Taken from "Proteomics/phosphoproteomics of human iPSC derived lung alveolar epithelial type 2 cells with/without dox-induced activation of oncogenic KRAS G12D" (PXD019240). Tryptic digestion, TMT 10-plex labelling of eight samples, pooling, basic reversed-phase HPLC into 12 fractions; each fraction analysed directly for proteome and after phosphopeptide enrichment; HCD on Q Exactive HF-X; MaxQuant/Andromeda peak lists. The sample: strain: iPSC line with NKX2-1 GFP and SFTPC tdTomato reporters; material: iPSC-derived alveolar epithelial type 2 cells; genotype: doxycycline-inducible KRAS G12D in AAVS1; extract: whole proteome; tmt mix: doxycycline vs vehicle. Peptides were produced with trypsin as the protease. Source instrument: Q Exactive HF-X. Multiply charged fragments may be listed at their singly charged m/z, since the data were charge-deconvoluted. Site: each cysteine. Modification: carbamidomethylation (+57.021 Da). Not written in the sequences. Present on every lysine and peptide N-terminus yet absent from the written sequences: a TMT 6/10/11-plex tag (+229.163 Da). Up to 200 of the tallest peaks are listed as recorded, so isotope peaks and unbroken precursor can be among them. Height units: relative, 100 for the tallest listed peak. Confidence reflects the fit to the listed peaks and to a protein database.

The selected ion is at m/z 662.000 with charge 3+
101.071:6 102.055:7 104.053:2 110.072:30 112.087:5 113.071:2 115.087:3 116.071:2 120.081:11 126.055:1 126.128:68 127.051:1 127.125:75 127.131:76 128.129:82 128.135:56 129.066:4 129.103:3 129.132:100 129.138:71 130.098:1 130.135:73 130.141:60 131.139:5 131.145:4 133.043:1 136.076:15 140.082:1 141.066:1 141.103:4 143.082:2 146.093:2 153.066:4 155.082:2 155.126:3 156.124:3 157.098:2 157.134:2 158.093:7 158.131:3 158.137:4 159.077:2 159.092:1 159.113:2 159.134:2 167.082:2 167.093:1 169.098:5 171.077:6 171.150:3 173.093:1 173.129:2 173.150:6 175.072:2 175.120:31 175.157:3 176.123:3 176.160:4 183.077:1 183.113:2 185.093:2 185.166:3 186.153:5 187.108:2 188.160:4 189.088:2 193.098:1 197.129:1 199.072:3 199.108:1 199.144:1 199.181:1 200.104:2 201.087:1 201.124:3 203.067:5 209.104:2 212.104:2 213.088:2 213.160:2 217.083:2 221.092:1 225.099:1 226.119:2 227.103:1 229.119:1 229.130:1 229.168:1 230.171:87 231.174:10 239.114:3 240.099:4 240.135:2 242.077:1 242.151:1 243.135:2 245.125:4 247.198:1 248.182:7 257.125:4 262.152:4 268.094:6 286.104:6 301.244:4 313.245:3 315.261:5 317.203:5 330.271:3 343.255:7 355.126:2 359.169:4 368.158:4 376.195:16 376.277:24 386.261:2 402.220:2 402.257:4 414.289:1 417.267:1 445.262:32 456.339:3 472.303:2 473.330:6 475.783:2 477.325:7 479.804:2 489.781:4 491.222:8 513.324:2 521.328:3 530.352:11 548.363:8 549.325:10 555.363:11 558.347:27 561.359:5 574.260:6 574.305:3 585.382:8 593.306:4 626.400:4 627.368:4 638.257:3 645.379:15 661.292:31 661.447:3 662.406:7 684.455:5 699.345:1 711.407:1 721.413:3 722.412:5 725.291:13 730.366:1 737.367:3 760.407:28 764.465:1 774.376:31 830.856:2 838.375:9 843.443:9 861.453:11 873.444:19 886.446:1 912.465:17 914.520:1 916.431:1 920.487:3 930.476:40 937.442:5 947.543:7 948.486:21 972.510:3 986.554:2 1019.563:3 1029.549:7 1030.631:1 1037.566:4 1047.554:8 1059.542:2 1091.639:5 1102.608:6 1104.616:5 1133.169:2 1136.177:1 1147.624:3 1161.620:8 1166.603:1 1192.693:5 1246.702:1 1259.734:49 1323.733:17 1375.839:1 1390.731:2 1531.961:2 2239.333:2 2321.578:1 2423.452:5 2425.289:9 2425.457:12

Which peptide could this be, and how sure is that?
SQISDTSVVLSM[Oxidation]DNSR
Confidence: 99%

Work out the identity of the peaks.
175.120 y(1) | 262.152 y(2) | 376.195 y(3) | 491.222 y(4) | 638.257 y(5) | 725.291 y(6) | 838.375 y(7) | 937.442 y(8) | 317.203 b(1) | 445.262 b(2) | 558.347 b(3) | 645.379 b(4) | 760.407 b(5) | 861.453 b(6) | 948.486 b(7) | 1047.554 b(8) | 158.093 y(1)-NH3 | 245.125 y(2)-NH3 | 359.169 y(3)-NH3 | 574.260 y(5)-CH4SO | 661.292 y(6)-CH4SO | 774.376 y(7)-CH4SO | 873.444 y(8)-CH4SO | 972.510 y(9)-CH4SO | 1059.542 y(10)-CH4SO | 627.368 b(4)-H2O | 843.443 b(6)-H2O | 930.476 b(7)-H2O | 1029.549 b(8)-H2O | 417.267 a(2) | 530.352 a(3) | 920.487 a(7) | 1019.563 a(8) | 101.071 imm. Q | 104.053 imm. M | 112.087 imm. R-NH3 | 230.171 cleaved tag | 126.128 reporter ion | 127.125 reporter ion | 127.131 reporter ion | 128.129 reporter ion | 128.135 reporter ion | 129.132 reporter ion | 129.138 reporter ion | 130.135 reporter ion | 130.141 reporter ion | 131.139 reporter ion | 131.145 reporter ion | 176.123 y(1) isotope | 231.174 cleaved tag isotope

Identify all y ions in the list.
y1, y2, y3, y4, y5, y6, y7 and y8.

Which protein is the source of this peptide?
Keratin, type II cytoskeletal 7 (KRT7, P08729), residues 238 to 253; number of other genes with the same peptide: 1.

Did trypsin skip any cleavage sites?
No.

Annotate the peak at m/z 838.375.
m/z 838.375, ion y(7), the last 7 residues (LSMDNSR), charge 1+.